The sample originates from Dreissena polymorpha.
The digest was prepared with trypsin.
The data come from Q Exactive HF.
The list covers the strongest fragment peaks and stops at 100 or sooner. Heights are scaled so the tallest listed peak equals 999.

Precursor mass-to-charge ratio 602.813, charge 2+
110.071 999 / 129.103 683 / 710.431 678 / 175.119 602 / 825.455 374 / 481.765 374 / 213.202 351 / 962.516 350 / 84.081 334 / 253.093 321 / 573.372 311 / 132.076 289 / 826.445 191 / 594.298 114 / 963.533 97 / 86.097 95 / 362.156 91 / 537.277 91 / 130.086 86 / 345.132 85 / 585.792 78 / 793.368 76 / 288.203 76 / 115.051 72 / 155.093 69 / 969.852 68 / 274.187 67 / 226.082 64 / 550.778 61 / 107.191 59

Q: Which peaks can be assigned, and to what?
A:
175.12	y1
288.20	y2
573.37	y5
710.43	y6
825.46	y7
962.52	y8
481.77	y8^2+
537.28	y9-17^2+
226.08	b2-17
362.16	b3-18
594.30	prec-17^2+
253.09	internal HD
86.10	immonium L/I
110.07	immonium H

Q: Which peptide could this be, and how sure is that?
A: NQHDHTALLR - 0.99